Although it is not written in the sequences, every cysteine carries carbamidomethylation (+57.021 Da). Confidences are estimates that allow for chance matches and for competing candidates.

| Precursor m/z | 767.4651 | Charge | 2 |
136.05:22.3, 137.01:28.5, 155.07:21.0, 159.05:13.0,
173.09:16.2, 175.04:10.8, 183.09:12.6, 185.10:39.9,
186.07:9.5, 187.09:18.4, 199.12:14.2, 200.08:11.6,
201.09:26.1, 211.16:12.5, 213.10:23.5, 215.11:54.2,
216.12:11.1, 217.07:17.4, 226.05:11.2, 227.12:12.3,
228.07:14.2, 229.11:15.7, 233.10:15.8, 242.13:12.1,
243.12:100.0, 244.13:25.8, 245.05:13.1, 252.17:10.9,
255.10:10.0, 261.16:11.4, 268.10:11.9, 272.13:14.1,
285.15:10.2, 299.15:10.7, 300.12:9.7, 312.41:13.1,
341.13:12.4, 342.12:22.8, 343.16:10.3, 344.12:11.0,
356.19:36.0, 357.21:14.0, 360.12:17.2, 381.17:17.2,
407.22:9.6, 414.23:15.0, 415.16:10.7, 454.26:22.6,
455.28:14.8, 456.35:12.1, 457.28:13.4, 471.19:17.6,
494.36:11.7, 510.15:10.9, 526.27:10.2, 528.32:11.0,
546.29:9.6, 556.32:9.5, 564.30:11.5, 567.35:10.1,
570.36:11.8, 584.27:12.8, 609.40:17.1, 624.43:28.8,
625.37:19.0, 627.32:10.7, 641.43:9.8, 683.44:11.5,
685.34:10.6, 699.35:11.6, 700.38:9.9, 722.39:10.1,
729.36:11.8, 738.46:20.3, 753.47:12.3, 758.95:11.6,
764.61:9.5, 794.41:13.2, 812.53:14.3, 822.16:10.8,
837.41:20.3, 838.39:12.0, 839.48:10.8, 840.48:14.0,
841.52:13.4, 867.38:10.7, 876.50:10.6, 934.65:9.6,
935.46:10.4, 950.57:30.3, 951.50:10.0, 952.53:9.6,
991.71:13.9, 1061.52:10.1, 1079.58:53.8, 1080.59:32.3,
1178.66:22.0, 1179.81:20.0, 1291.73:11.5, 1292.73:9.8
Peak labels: 155.07 (y1 +K[Label:13C(6)15N(2)]) | 268.10 (y2 +L) | 381.17 (y3 +L) | 494.36 (y4 +L) | 609.40 (y5 +D) | 738.46 (y6 +E) | 837.41 (y7 +V) | 950.57 (y8 +L) | 1079.58 (y9 +E) | 1178.66 (y10 +V) | 1291.73 (y11 +L) | 243.12 (b2 +LE) | 356.19 (b3 +L) | 455.28 (b4 +V) | 584.27 (b5 +E) | 215.11 (a2) | 556.32 (a5) | 838.39 (y7 13C) | 951.50 (y8 13C) | 1080.59 (y9 13C) | 1179.81 (y10 13C) | 1292.73 (y11 13C)
Ranked matches: {"LELVELVEDLLLK[Label:13C(6)15N(2)]": "secure"}
Mods: a heavy SILAC label on K13
Elemental formula: C65[13C]6H124N12[15N]2O22
Precursor mass error: -0.0 ppm
Species: Homo sapiens

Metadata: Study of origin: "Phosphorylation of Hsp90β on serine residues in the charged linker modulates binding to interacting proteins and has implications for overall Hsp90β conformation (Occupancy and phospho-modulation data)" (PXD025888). Sample source (organism): Homo sapiens. Instrument for these spectra: Orbitrap Fusion. Fragments were measured at unit resolution, so match them within 0.5 m/z.